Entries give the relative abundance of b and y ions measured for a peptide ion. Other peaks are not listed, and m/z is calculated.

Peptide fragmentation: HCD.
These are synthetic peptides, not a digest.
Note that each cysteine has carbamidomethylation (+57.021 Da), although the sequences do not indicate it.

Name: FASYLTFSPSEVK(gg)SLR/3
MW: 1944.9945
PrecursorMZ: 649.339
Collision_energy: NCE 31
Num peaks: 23
175.119 140 y1
219.113 380 b2
288.203 40 y2
306.145 140 b3
375.235 170 y3
466.762 50 y7^2
469.208 40 b4
515.288 709 y8^2
558.804 290 y9^2
582.292 30 b5
617.373 250 y4
632.338 40 y10^2
682.862 60 y11^2
683.340 60 b6
716.441 210 y5
739.404 110 y12^2
820.936 30 y13^2
845.484 160 y6
864.452 40 y14^2
932.516 280 y7
1029.569 999 y8
1116.601 519 y9
1263.669 200 y10

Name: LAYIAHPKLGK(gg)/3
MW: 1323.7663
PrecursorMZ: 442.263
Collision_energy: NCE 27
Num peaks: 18
185.128 420 b2
261.156 80 y1
318.177 90 y2
328.708 40 y5^2
348.192 260 b3
397.238 200 y6^2
431.261 60 y3
432.756 240 y7^2
489.298 210 y8^2
559.356 40 y4
570.830 989 y9^2
606.348 839 y10^2
656.409 999 y5
669.372 20 b6
793.468 200 y6
864.505 290 y7
894.520 30 b8
977.589 60 y8

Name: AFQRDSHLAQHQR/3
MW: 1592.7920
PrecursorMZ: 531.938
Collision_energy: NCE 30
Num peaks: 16
175.119 110 y1
320.170 120 y5^2
376.712 290 y6^2
421.699 749 b7^2
440.236 330 y3
478.241 320 b8^2
488.757 529 y8^2
513.759 140 b9^2
568.295 330 y4
577.789 120 b10^2
618.299 549 b5
639.332 999 y5
688.351 120 y11^2
705.331 130 b6
752.416 420 y6
842.390 480 b7

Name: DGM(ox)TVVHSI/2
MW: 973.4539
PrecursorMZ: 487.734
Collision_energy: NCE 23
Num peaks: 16
132.102 120 y1
173.056 80 b2
219.134 120 y2
228.134 50 y4^2
320.091 500 b3
356.193 370 y3
401.710 300 y7^2
421.139 130 b4
430.221 70 y8^2
455.261 629 y4
520.207 90 b5
554.330 470 y5
655.377 999 y6
756.334 60 b7
802.413 60 y7
843.367 50 b8

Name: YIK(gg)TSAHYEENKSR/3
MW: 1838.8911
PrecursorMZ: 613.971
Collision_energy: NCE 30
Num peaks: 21
175.119 30 y1
262.151 10 y2
277.155 90 b2
390.246 10 y3
458.238 20 b7^2
463.222 30 y7^2
504.289 30 y4
519.293 60 b3
531.752 80 y8^2
567.270 20 y9^2
610.786 90 y10^2
633.331 50 y5
661.310 440 y11^2
762.374 100 y6
782.379 999 y12^2
838.921 120 y13^2
915.468 10 b7
925.437 140 y7
1062.496 40 y8
1133.533 20 y9
1220.565 30 y10

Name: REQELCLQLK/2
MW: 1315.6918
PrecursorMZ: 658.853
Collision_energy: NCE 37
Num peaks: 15
147.113 460 y1
260.197 320 y2
286.151 70 b2
328.672 140 b5^2
388.255 30 y3
408.687 80 b6^2
414.210 70 b3
501.340 40 y4
543.252 599 b4
656.336 699 b5
661.370 40 y5
816.367 999 b6
929.451 549 b7
1057.510 679 b8
1170.594 70 b9

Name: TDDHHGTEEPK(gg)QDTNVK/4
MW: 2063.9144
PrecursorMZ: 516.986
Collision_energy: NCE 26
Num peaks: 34
147.113 180 y1
217.082 190 b2
246.181 70 y2
303.617 70 b5^2
332.109 60 b3
352.682 100 y6^2
360.224 60 y3
382.652 70 b7^2
447.173 140 b8^2
454.529 569 b11^3
461.272 330 y4
469.168 30 b4
497.215 340 b12^3
511.694 749 b9^2
522.278 749 y8^2
532.925 70 y13^3
535.557 150 b13^3
560.221 230 b10^2
569.240 460 b14^3
576.299 929 y5
578.612 180 y14^3
586.799 30 y9^2
606.227 50 b5
607.254 60 b15^3
616.954 480 y15^3
640.277 50 b16^3
655.296 579 y16^3
681.289 110 b11^2
704.357 999 y6
730.355 90 y12^2
893.338 60 b8
910.378 80 b15^2
946.495 40 y7
1022.381 190 b9

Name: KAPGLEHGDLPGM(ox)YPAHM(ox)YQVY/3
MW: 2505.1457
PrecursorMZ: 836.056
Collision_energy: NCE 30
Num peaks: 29
182.081 999 y1
200.139 481 b2
281.150 537 y2
367.203 55 b7^2
409.208 37 y3
453.227 611 b9^2
467.298 55 b5
509.769 555 b10^2
558.296 130 b11^2
586.807 185 b12^2
596.340 92 b6
660.324 351 b13^2
719.307 37 y5
741.856 185 b14^2
744.818 92 y12^2
825.901 55 b16^2
856.366 92 y6
894.430 185 b17^2
905.448 333 b9
967.948 148 b18^2
1018.532 703 b10
1024.456 222 y8
1049.480 444 b19^2
1113.509 555 b20^2
1154.014 130 y20^2
1163.043 92 b21^2
1172.606 37 b12
1187.519 74 y9
1319.641 37 b13